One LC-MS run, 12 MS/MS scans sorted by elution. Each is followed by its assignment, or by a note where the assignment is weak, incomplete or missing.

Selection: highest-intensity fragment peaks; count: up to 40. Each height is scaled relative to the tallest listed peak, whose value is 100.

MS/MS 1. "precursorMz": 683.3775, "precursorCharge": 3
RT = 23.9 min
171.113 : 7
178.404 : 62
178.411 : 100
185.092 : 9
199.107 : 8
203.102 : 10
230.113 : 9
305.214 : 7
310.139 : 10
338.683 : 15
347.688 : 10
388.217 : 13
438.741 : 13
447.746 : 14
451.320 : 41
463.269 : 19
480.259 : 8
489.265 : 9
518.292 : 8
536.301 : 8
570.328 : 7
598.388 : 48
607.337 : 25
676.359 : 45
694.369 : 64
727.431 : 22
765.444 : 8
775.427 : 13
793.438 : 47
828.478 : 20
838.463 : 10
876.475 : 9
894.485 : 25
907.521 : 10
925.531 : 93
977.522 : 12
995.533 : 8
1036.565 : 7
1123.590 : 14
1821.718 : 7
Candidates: {"[+304.2071]-SSGASVTTQPTEFK[+304.2071]": "99%"}
Monoisotopic mass: 2047.1083 Da | Precursor error: +1.2 ppm | Cleavages seen: 11 of 13 | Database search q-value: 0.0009 | Source protein: Polymerase delta-interacting protein 3 (POLDIP3, Q9BY77) | Residues: 405-418 | Neutral mass: 2047.111 Da
Identified fragments: 925.531 = y5+ | 694.369 = b5+ | 598.388 = y2+ | 793.438 = b6+ | 676.359 = b5-H2O+ | 451.320 = y1+ | 607.337 = b4+ | 894.485 = b7+ | 727.431 = y3+ | 828.478 = y4+ | 463.269 = y5++ | 1123.590 = b9+ | 775.427 = b6-H2O+ | 977.522 = b8-H2O+ | 907.521 = y5-H2O+ | 203.102 = int TT | 185.092 = int TT-H2O | 230.113 = int TQ | 876.475 = b7-H2O+ | 518.292 = b3-H2O+ | 765.444 = a6+ | 199.107 = int PT | 536.301 = b3+ | 995.533 = b8+ | 171.113 = int PT-CO | 1036.565 = y6-NH3+ | 305.214 = tag ion

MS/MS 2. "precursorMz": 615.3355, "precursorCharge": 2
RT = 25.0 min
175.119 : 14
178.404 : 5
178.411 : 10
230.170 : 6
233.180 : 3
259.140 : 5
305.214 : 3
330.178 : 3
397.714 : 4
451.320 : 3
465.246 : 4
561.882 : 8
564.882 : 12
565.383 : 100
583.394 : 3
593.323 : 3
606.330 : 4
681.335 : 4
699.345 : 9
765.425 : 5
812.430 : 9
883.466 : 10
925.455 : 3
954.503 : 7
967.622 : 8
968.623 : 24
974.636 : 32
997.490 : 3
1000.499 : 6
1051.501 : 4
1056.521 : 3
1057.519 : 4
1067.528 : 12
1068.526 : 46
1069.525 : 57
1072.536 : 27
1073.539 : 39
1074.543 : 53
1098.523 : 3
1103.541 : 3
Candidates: {"[+304.2071]-C[+57.0215]FSLAATR": "90%"}
Monoisotopic mass: 1228.6559 Da | Precursor error: +0.5 ppm | Cleavages seen: 6 of 7 | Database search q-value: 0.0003 | Source protein: Tropomodulin-3 (TMOD3, Q9NYL9) | Residues: 231-238 | Neutral mass: 1228.656 Da
Identified fragments: 175.119 = y1+ | 883.466 = b5+ | 812.430 = b4+ | 699.345 = b3+ | 954.503 = b6+ | 259.140 = y2-NH3+ | 765.425 = y7+ | 606.330 = precursor-H2O++ | 681.335 = b3-H2O+ | 465.246 = b1+ | 330.178 = y3-NH3+ | 305.214 = tag ion

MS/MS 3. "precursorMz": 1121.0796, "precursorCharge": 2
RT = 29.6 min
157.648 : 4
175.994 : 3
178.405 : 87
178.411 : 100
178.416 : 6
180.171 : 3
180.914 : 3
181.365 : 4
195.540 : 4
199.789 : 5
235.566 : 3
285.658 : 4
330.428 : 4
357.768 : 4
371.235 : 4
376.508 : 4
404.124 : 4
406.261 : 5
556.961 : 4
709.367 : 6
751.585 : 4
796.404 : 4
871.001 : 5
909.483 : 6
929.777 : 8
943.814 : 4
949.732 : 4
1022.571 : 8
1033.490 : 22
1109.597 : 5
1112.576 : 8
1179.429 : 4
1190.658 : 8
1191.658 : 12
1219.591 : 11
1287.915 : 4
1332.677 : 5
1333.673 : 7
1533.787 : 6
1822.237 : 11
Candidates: {"[+304.2071]-TSSESIISVPASSTSGSPSR": "90%"}
Monoisotopic mass: 2240.1457 Da | Precursor error: -0.5 ppm | Cleavages seen: 7 of 19 | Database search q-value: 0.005 | Source protein: Actin-binding LIM protein 2 (ABLIM2, Q6H8Q1) | Residues: 278-297 | Neutral mass: 2240.145 Da
Identified fragments: 1033.490 = y11+ | 1219.591 = y13+ | 1022.571 = b7+ | 1112.576 = precursor-NH3++ | 1190.658 = b9-H2O+ | 1333.673 = y14+ isotope | 709.367 = b4+ | 909.483 = b6+ | 1109.597 = b8+ | 1332.677 = y14+ | 406.261 = b1+ | 796.404 = b5+

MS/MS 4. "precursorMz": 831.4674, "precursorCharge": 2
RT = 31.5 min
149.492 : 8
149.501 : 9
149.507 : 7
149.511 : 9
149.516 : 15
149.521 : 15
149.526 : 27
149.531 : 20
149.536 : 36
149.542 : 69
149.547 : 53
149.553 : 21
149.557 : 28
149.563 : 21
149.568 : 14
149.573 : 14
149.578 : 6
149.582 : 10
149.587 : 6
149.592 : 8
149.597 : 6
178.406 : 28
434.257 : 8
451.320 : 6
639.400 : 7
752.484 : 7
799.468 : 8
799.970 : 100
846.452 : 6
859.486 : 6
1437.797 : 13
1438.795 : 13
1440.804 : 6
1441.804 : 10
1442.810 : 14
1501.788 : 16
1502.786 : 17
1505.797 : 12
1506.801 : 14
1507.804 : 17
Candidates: {"[+304.2071]-ETLM[+15.9949]DLSTK[+304.2071]": "90%"}
Monoisotopic mass: 1660.9203 Da | Precursor error: -0.0 ppm | Cleavages seen: 4 of 8 | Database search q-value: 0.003 | Source protein: Carbamoyl-phosphate synthase [ammonia], mitochondrial (CPS1, P31327) | Residues: 604-612 | Neutral mass: 1660.920 Da
Identified fragments: 799.468 = precursor-CH4SO++ | 434.257 = b1+ | 752.484 = y4+ | 639.400 = y3+ | 846.452 = b5-CH4SO+ | 451.320 = y1+

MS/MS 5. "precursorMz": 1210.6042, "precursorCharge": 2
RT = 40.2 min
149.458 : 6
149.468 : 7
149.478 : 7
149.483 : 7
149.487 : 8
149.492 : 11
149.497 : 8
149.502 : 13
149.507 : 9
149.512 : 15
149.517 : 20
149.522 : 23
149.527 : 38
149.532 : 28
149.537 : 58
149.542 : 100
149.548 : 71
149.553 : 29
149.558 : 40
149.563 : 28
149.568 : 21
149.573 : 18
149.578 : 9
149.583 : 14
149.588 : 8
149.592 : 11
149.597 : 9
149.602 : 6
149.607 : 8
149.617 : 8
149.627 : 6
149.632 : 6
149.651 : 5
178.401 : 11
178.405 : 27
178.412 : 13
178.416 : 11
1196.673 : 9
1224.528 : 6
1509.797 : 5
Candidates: {"[+304.2071]-AC[+57.0215]QSC[+57.0215]PSEPNTAALQAALAR": "60%"}
Neutral mass: 2419.194 Da
Identified fragments: 1196.673 = y12+ | 1224.528 = b8+ | 1509.797 = y15+

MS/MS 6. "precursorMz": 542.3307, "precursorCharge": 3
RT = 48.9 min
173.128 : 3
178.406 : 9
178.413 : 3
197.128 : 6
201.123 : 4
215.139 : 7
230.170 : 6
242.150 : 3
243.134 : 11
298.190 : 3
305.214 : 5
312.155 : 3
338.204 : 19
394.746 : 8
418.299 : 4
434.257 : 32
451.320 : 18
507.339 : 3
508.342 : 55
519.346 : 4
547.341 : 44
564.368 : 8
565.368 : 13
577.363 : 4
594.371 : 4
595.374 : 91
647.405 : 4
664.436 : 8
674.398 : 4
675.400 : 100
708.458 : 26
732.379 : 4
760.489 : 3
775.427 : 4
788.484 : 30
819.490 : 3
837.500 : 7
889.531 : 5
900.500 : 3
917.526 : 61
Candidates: {"[+304.2071]-EIQLEISGK[+304.2071]": "99%"}
Monoisotopic mass: 1623.9693 Da | Precursor error: +0.6 ppm | Cleavages seen: 8 of 8 | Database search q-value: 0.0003 | Source protein: Nucleolar complex protein 2 homolog (NOC2L, Q9Y3T9) | Residues: 629-637 | Neutral mass: 1623.970 Da
Identified fragments: 675.400 = b3+ | 595.374 = y3+ | 917.526 = b5+ | 508.342 = y2+ | 547.341 = b2+ | 434.257 = b1+ | 788.484 = b4+ | 708.458 = y4+ | 451.320 = y1+ | 243.134 = int LE | 215.139 = int LE-CO | 837.500 = y5+ | 889.531 = a5+ | 305.214 = tag ion | 647.405 = a3+ | 577.363 = y3-H2O+ | 201.123 = int IS | 519.346 = a2+ | 760.489 = a4+ | 242.150 = int IQ | 900.500 = b5-NH3+ | 819.490 = y5-H2O+ | 298.190 = y3++ | 173.128 = int IS-CO

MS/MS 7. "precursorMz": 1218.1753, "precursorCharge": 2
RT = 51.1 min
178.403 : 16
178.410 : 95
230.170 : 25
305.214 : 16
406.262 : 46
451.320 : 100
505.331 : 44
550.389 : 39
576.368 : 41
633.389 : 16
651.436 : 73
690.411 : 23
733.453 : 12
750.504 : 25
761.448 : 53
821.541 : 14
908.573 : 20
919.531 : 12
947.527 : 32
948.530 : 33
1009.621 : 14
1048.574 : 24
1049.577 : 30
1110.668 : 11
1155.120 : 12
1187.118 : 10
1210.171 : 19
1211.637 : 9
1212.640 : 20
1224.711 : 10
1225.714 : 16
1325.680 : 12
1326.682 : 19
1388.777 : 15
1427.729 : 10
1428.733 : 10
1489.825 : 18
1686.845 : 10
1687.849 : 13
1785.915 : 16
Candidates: {"[+304.2071]-TVAGGAWTYNTTSAVTVK[+304.2071]": "99%"}
Monoisotopic mass: 2434.3353 Da | Precursor error: +0.3 ppm | Cleavages seen: 17 of 17 | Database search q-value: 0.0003 | Source protein: Large ribosomal subunit protein eL43 (RPL37A, P61513) | Residues: 63-80 | Neutral mass: 2434.336 Da
Identified fragments: 451.320 = y1+ | 651.436 = y3+ | 761.448 = b6+ | 406.262 = b1+ | 505.331 = b2+ | 576.368 = b3+ | 550.389 = y2+ | 948.530 = b7+ isotope | 947.527 = b7+ | 1049.577 = b8+ isotope | 750.504 = y4+ | 1048.574 = b8+ | 690.411 = b5+ | 908.573 = y6+ | 1326.682 = b10+ isotope | 305.214 = tag ion | 633.389 = b4+ | 821.541 = y5+ | 1009.621 = y7+ | 1325.680 = b10+ | 919.531 = a7+ | 733.453 = a6+ | 1110.668 = y8+ | 1224.711 = y9+ | 1211.637 = b9+

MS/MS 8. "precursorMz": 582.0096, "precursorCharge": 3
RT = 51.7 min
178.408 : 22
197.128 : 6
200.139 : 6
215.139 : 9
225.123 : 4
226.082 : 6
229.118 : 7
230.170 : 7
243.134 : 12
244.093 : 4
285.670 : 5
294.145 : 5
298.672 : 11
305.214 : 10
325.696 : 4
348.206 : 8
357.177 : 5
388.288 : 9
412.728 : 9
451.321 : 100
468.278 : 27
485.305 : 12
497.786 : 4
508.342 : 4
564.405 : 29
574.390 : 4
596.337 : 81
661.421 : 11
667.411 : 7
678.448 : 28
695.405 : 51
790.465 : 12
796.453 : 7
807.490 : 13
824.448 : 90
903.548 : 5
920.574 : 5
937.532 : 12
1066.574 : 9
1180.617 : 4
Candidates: {"[+304.2071]-YQVELENLK[+304.2071]": "99%"}
Monoisotopic mass: 1743.0064 Da | Precursor error: +0.3 ppm | Cleavages seen: 8 of 8 | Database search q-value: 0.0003 | Source protein: TATA element modulatory factor (TMF1, P82094) | Residues: 866-874 | Neutral mass: 1743.007 Da
Identified fragments: 451.321 = y1+ | 824.448 = b4+ | 596.337 = b2+ | 695.405 = b3+ | 564.405 = y2+ | 678.448 = y3+ | 468.278 = b1+ | 807.490 = y4+ | 243.134 = int EL | 937.532 = b5+ | 790.465 = y4-NH3+ | 661.421 = y3-NH3+ | 305.214 = tag ion | 215.139 = int EL-CO | 1066.574 = b6+ | 796.453 = a4+ | 667.411 = a3+ | 229.118 = int VE | 226.082 = int EN-H2O | 357.177 = int QVE | 920.574 = y5+ | 903.548 = y5-NH3+ | 244.093 = int EN | 1180.617 = b7+ | 225.123 = int EL-H2O

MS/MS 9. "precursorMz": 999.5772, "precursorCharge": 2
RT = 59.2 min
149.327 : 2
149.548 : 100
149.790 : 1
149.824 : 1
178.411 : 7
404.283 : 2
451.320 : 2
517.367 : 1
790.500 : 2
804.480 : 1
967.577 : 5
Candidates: {"[+304.2071]-VIASELGSM[+15.9949]PELK[+304.2071]": "90%"}
Monoisotopic mass: 1997.1364 Da | Precursor error: +1.7 ppm | Cleavages seen: 5 of 12 | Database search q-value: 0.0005 | Source protein: Leucine--tRNA ligase, cytoplasmic (LARS1, Q9P2J5) | Residues: 971-983 | Neutral mass: 1997.140 Da
Identified fragments: 967.577 = precursor-CH4SO++ | 790.500 = y4+ | 404.283 = b1+ | 451.320 = y1+ | 804.480 = b5+ | 517.367 = b2+

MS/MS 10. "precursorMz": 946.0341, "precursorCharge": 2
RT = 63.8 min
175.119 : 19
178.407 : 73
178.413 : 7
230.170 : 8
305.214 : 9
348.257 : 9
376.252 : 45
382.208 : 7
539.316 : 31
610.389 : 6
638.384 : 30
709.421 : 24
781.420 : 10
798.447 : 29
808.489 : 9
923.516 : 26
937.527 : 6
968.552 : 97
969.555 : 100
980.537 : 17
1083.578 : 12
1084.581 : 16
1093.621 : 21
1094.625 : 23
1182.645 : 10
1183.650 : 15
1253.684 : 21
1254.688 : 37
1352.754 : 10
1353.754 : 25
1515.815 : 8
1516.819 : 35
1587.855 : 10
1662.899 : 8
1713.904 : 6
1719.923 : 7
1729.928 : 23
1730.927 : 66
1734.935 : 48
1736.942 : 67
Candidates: {"[+304.2071]-AYVAVDGIPQGVLER": "99%"}
Monoisotopic mass: 1890.0536 Da | Precursor error: +0.1 ppm | Cleavages seen: 9 of 14 | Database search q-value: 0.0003 | Source protein: Beta-galactosidase (GLB1, P16278) | Residues: 443-457 | Neutral mass: 1890.054 Da
Identified fragments: 969.555 = y9+ isotope | 968.552 = y9+ | 376.252 = b1+ | 539.316 = b2+ | 638.384 = b3+ | 798.447 = y7+ | 923.516 = b6+ | 709.421 = b4+ | 1094.625 = b8+ isotope | 1253.684 = y12+ | 1093.621 = b8+ | 175.119 = y1+ | 980.537 = b7+ | 1084.581 = y10+ isotope | 1183.650 = y11+ isotope | 1083.578 = y10+ | 781.420 = y7-NH3+ | 1182.645 = y11+ | 1352.754 = y13+ | 808.489 = b5+ | 305.214 = tag ion | 348.257 = a1+ | 1515.815 = y14+ | 382.208 = int PQGV | 610.389 = a3+ | 937.527 = precursor-NH3++

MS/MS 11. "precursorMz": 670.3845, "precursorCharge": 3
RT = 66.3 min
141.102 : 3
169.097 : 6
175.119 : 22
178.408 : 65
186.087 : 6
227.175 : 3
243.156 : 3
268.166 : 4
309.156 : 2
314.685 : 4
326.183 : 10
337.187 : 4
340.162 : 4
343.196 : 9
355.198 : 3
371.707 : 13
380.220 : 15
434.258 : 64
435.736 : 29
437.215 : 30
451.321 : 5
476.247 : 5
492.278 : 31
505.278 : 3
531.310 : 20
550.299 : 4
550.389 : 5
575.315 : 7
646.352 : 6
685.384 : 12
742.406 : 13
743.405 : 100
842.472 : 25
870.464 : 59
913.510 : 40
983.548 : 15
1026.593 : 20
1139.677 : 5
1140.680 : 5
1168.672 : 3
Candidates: {"[+304.2071]-EPPGGQLLAVPAVSVDR": "99%"}
Monoisotopic mass: 2008.1278 Da | Precursor error: +1.9 ppm | Cleavages seen: 13 of 16 | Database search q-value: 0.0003 | Source protein: CDK2-associated and cullin domain-containing protein 1 (CACUL1, Q86Y37) | Residues: 51-67 | Neutral mass: 2008.132 Da
Identified fragments: 743.405 = y7+ | 434.258 = b1+ | 870.464 = b6+ | 913.510 = y9+ | 437.215 = int PPGGQ | 842.472 = y8+ | 175.119 = y1+ | 1026.593 = y10+ | 531.310 = b2+ | 983.548 = b7+ | 742.406 = b5+ | 685.384 = b4+ | 575.315 = y5+ | 186.087 = int GQ | 169.097 = int PA | 646.352 = y6+ | 476.247 = y4+ | 1139.677 = y11+ | 1140.680 = y11+ isotope | 268.166 = int AVP | 550.299 = int PPGGQL | 340.162 = int PGGQ | 227.175 = int LL | 141.102 = int PA-CO | 355.198 = int PAVS | 309.156 = int PPGG

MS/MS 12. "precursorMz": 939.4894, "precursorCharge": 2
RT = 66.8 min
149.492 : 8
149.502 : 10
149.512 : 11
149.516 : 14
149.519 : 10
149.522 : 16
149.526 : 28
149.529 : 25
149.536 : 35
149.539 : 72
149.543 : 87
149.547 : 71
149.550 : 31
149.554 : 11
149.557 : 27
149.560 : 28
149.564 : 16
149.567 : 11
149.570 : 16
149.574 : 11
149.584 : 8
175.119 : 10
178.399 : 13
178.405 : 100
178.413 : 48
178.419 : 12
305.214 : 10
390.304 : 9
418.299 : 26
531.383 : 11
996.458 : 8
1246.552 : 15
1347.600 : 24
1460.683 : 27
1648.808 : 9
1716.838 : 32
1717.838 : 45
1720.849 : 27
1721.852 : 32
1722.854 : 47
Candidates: {"[+304.2071]-LLTSYGFIQC[+57.0215]SER": "90%"}
Monoisotopic mass: 1876.9678 Da | Precursor error: -1.9 ppm | Cleavages seen: 5 of 12 | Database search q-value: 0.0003 | Source protein: Cold shock domain-containing protein E1 (CSDE1, O75534) | Residues: 33-45 | Neutral mass: 1876.964 Da
Identified fragments: 1460.683 = y12+ | 418.299 = b1+ | 1347.600 = y11+ | 1246.552 = y10+ | 531.383 = b2+ | 175.119 = y1+ | 305.214 = tag ion | 390.304 = a1+ | 996.458 = y8+

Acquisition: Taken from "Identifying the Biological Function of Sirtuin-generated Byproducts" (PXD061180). This one is from Homo sapiens. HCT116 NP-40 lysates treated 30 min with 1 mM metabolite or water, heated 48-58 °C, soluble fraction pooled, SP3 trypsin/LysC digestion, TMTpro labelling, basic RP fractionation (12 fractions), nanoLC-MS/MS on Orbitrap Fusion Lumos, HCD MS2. Recorded for this sample: strain: HCT116; material: cell lysate; extract: soluble fraction after 48-58 °C heat gradient; multiplexed treatments: water control, O-acetyl-ADP-ribose, ADP-ribose, nicotinamide, NAD, AMP (1 mM each). Digestion protease: trypsin. Data were collected with HCD fragmentation on Orbitrap Fusion Lumos.